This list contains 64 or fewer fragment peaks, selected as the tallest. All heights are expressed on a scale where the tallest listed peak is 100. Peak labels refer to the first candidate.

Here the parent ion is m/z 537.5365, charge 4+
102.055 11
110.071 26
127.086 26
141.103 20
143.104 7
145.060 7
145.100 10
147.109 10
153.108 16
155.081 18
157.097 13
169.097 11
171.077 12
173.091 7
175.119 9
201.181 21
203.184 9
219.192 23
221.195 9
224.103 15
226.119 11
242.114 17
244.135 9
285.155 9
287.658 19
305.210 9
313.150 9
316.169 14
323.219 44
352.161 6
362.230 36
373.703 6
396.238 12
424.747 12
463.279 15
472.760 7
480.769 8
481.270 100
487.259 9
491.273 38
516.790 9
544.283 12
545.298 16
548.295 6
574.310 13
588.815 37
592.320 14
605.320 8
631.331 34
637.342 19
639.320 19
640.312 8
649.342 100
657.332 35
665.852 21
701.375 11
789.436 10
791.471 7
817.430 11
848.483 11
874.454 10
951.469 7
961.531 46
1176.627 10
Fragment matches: y14 1176.627, y14++ 588.815, y15++ 637.342, y16++ 665.852, y17++ 701.375, b1 362.230, b2 491.273, b3 592.320, b4 649.342, b6 817.430, b7 874.454, y3-H2O 226.119, b3-H2O 574.310, b4-H2O 631.331, a2 463.279, a6 789.436, imm. E 102.055, whole tag 305.210
Ranking:
- (itraq8)-GETGPAGPAGPIGPVGARGPAG (0.90)
PTMs: an iTRAQ 8-plex tag on the N-terminus
Elemental formula: C86[13C]7H151N28[15N]O29
Calculated monoisotopic mass: 2146.1438 Da
Precursor error: -12.5 ppm
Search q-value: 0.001
Protein's organism: Capra hircus
Neutral mass: 2146.117 Da
Specificity: one end was not made by the enzyme
Order not fixed by the main ion series: A9-G22

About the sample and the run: Sample source (organism): Capra hircus. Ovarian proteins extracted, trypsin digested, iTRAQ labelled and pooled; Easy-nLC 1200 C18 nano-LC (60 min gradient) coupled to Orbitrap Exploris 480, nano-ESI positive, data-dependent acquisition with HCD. Conditions of this sample: strain: Anhui white goat; material: ovary; itraq mix: prepubertal and pubertal ovaries. Proteins were subjected to digestion with trypsin.